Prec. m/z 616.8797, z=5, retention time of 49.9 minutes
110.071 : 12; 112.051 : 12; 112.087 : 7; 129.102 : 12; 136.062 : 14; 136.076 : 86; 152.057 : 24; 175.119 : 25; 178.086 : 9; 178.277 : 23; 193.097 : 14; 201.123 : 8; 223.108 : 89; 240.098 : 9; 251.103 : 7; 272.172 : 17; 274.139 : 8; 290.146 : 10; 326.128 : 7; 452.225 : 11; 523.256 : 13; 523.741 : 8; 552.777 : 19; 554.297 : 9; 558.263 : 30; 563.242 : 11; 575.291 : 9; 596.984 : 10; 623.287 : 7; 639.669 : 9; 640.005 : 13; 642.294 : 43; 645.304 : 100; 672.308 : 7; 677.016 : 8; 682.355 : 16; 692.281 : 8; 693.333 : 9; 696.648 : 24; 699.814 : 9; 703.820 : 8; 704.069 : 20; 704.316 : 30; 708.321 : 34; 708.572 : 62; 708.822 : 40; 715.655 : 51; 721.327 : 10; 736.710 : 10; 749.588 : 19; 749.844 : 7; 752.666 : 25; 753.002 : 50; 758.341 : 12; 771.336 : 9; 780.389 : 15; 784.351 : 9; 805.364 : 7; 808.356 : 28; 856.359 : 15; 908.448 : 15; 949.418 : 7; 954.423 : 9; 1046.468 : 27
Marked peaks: {"y1": 175.12, "y4": 452.23, "y6": 672.31, "y9": 949.42, "y10": 1046.47, "y10++": 523.74, "y12++": 645.30, "y14++": 784.35, "y17+++": 623.29, "y18+++": 642.29, "y19+++": 696.65, "y20+++": 715.66, "y21+++": 758.34, "b2": 251.10, "b5++": 290.15, "b7": 693.33, "b8": 808.36, "y18-NH3++": 954.42, "a2": 223.11, "int. SR[+28.0313]": 272.17, "immonium R-NH3": 112.09, "immonium Y": 136.08}
Ranking:
#1 SYSR[+28.0313]GGGDQGYGSGRYDSRPGGYGYGYGR (medium, 80%)
Measured neutral mass: 3079.362 Da

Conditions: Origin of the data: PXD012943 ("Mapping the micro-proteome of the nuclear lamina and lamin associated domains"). Origin (species): Mus musculus. The proteins were cleaved with trypsin. Spectra from LTQ Orbitrap, fragmentation method HCD.